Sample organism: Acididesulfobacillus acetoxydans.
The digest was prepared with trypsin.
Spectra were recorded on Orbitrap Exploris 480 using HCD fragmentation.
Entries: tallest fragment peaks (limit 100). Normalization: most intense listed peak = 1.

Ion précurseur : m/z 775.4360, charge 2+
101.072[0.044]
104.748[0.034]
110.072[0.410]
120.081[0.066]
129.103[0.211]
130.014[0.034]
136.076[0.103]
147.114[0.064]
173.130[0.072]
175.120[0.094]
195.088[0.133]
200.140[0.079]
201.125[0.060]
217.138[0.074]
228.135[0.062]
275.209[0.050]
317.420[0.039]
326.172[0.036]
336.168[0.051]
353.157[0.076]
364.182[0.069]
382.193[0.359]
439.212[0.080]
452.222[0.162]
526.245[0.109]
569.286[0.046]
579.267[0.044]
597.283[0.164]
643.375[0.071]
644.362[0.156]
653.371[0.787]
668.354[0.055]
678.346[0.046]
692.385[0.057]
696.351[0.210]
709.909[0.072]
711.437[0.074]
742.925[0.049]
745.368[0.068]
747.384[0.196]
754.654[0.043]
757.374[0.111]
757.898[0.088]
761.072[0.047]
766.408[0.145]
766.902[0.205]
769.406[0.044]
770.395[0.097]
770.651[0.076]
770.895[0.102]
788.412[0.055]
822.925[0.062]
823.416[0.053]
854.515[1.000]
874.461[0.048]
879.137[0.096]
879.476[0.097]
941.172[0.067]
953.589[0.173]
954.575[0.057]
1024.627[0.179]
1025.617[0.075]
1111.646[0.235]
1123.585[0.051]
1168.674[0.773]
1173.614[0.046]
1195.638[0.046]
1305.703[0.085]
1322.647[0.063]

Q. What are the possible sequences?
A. MLHGSAVPVEAVLAR
Confidence: 99%

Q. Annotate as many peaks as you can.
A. 110.072 (immonium H), 175.120 (y1), 195.088 (internal-HG), 217.138 (a2), 326.172 (internal-PVE), 353.157 (internal-HGSA), 364.182 (b3-H2O), 382.193 (b3), 439.212 (b4), 526.245 (b5), 569.286 (a6), 579.267 (b6-H2O), 597.283 (b6), 644.362 (y13-H2O++), 653.371 (y13++), 668.354 (a7), 678.346 (b7-H2O), 696.351 (b7), 709.909 (y14++), 854.515 (y8), 874.461 (b9-H2O), 953.589 (y9), 1024.627 (y10), 1111.646 (y11), 1168.674 (y12), 1173.614 (b12-H2O)

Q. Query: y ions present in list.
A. y1, y8, y9, y10, y11, y12, y13 and y14.

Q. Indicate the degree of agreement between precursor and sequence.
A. The calculated m/z is 775.4296, so the error is +8.3 ppm.

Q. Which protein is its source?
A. Alanine-tRNA ligase (DEACI_2567, A0A8S0Y3H2), residues 423 to 437.

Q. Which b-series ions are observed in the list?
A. b3, b4, b5, b6 and b7.